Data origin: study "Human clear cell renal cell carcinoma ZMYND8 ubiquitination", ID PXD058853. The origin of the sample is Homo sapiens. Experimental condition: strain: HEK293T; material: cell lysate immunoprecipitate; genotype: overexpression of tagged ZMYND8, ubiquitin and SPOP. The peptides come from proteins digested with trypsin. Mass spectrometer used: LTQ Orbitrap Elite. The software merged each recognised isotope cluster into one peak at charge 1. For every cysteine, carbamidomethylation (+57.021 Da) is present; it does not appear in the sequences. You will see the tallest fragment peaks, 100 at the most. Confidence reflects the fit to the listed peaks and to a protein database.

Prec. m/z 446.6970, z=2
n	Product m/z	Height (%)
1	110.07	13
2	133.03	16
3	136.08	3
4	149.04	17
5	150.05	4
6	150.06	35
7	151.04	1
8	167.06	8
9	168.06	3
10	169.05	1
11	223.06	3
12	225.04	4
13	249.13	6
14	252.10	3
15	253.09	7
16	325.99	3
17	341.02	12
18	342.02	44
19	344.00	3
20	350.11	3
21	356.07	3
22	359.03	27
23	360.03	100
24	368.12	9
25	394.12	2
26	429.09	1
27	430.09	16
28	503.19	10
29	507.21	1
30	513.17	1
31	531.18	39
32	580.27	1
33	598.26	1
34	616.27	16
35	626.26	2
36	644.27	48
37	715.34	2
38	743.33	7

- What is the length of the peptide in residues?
  The peptide is 7 residues long.

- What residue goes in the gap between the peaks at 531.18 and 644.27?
  Observed difference: 113.09. Matching residue: leucine or isoleucine (L/I). Residue mass: 113.08.

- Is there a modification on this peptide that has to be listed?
  No modification to report.

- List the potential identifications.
  * HDDYLVM	0.98

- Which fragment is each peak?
  110.07  Imm-H
136.08  Imm-Y
150.06  y1
249.13  y2
253.09  b2
350.11  b3-H2O
368.12  b3
394.12  DDY internal
503.19  a4
507.21  DDYL internal
513.17  b4-H2O
531.18  b4
616.27  a5
626.26  b5-H2O
644.27  b5
715.34  a6
743.33  b6

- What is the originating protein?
  RNA transcription, translation and transport factor protein (RTRAF, Q9Y224), residues 146 to 152.

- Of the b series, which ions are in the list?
  b2, b3, b4, b5 and b6.

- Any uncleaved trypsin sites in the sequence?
  No missed cleavages.

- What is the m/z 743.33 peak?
  That peak, m/z 743.33, is b6: the first 6 residues (HDDYLV), charge 1+.